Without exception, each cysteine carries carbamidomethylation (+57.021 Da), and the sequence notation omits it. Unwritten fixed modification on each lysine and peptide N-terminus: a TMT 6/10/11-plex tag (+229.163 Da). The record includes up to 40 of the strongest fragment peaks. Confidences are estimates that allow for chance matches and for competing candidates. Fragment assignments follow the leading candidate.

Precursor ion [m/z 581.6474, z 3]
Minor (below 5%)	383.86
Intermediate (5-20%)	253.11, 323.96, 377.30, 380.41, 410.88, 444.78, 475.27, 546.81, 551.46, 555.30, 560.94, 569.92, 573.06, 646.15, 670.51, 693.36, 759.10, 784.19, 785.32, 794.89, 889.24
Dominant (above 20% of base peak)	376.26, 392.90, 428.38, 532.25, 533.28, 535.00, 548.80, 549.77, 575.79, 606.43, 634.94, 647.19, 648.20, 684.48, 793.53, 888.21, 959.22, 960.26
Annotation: 376.26 -> y1 | 377.30 -> y1 M+1 | 392.90 -> y5(2+) | 428.38 -> y6(2+) | 444.78 -> b6(2+) | 475.27 -> y2 | 532.25 -> y3 | 533.28 -> y3 M+1 | 548.80 -> b8(2+) | 575.79 -> precursor-18(3+) | 606.43 -> b9(2+) | 634.94 -> b10(2+) | 646.15 -> b4 | 647.19 -> y4 | 648.20 -> y4 M+1 | 684.48 -> b11(2+) | 693.36 -> y11(2+) | 759.10 -> b5 | 784.19 -> y5 | 785.32 -> y5 M+1 | 888.21 -> b6 | 889.24 -> b6 M+1 | 959.22 -> b7 | 960.26 -> b7 M+1
Interpretation: QGACLEAHDGVK
Estimated probability: 99%
Monoisotopic mass: 1741.9187 Da
Precursor mass error: +1.0 ppm
Share of listed intensity explained: 81%
Cleavages seen: 9 of 11
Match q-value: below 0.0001
Stretches of unproven order: G2-C4

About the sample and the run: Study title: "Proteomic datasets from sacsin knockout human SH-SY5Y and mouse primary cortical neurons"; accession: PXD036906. The sample material stems from Mus musculus. Peptides were generated by digestion with trypsin. Fragmented by CID. Fragments were measured at unit resolution, so match them within 0.5 m/z.